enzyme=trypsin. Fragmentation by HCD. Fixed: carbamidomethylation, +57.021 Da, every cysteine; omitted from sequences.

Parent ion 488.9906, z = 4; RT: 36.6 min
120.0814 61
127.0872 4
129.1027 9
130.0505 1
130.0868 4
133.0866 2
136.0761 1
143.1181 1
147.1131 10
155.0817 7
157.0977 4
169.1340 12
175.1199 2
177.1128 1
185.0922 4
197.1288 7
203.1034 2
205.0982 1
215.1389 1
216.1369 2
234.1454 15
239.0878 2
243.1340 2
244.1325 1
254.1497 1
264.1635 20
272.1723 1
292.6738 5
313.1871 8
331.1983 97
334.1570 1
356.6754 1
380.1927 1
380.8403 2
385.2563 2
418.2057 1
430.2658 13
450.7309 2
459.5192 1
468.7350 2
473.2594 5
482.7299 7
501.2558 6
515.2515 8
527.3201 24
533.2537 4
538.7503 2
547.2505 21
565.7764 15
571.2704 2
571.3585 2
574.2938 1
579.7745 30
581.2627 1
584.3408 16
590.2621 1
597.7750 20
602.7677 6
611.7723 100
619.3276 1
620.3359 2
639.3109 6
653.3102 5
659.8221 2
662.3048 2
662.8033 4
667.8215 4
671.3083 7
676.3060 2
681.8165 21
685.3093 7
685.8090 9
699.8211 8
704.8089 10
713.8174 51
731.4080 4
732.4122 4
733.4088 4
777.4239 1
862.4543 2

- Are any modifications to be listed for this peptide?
  Yes, this peptide has oxidation on M6.

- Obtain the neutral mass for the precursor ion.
  The neutral mass is 1951.933 Da, from (m/z − 1.00728) × 4.

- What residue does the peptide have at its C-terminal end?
  K (lysine).

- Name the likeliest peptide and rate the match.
  RMFRPM[Oxidation]EEEFGPVPSK
Conf.: probable, 90%
Other contenders: RM[Oxidation]FRPMEEEFGPVPSK (outside chance, 5%)
These differ only in where the modification sits.

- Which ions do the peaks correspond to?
  120.0814 F immonium | 127.0872 int. GP-28 | 129.1027 y1-18 | 130.0868 y1-17 | 147.1131 y1 | 155.0817 int. GP | 157.0977 y3-18(2+) | 169.1340 int. PV-28 | 185.0922 int. PS | 197.1288 int. PV | 205.0982 int. FG | 216.1369 y2-18 | 234.1454 y2 | 254.1497 int. GPV | 264.1635 y5(2+) | 292.6738 y6(2+) | 313.1871 y3-18 | 331.1983 y3 | 418.2057 b6(2+) | 430.2658 y4 | 482.7299 b7(2+) | 527.3201 y5 | 547.2505 b8(2+) | 574.2938 b4-17 | 584.3408 y6 | 602.7677 b9-18(2+) | 611.7723 b9(2+) | 676.3060 b10-18(2+) | 681.8165 y12(2+) | 685.3093 b10(2+) | 685.8090 b10(2+) M+1 | 704.8089 b11-18(2+) | 713.8174 b11(2+) | 731.4080 y7

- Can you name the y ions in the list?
  y1, y2, y3, y4, y5, y6, y7 and y12.